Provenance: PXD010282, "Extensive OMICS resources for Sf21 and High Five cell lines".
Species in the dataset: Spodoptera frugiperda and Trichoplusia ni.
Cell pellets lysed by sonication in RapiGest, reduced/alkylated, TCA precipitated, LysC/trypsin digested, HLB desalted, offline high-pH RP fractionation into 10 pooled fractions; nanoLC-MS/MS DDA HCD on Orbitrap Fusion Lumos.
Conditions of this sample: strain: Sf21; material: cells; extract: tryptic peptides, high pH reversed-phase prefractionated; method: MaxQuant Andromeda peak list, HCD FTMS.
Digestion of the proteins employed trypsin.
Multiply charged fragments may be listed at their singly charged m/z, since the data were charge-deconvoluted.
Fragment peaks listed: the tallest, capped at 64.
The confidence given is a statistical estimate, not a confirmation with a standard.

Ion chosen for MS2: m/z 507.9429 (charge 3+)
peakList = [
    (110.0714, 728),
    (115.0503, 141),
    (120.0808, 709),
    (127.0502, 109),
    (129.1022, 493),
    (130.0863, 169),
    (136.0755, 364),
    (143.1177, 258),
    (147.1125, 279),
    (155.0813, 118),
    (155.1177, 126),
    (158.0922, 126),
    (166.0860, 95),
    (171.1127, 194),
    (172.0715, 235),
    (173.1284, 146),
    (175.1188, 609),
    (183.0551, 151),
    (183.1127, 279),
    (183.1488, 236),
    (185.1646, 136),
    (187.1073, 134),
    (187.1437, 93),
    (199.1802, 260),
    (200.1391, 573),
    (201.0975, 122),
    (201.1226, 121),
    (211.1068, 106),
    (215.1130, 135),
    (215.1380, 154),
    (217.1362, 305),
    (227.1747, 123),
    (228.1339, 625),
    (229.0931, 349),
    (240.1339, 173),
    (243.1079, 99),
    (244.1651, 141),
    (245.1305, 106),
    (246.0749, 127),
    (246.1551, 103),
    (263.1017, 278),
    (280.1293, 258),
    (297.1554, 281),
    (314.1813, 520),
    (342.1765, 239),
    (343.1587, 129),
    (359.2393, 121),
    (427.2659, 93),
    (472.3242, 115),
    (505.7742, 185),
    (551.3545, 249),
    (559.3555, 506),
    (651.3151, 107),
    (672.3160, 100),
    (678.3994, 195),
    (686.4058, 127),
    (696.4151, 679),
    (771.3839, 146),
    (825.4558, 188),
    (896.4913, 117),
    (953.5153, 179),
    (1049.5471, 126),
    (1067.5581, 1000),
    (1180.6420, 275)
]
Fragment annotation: 175.1188 y1 | 246.1551 y2 | 359.2393 y3 | 472.3242 y4 | 559.3555 y5 | 696.4151 y6 | 825.4558 y7 | 896.4913 y8 | 953.5153 y9 | 505.7742 y10^2+ | 1067.5581 y11 | 1180.6420 y12 | 115.0503 b2 | 172.0715 b3 | 229.0931 b4 | 342.1765 b5 | 158.0922 y1-17 | 678.3994 y6-18 | 1049.5471 y11-18 | 201.0975 a4 | 314.1813 a5 | 228.1339 int. GGL | 243.1079 int. GGGA | 110.0714 imm. H
What it could be:
1) GGGGLLGGGAEHSLLAR (0.99)
Formula: C64H108N22O21; Calculated monoisotopic mass: 1520.8059 Da; Matched intensity: 48%; Bonds covered: 15 of 16; Measured neutral mass: 1520.807 Da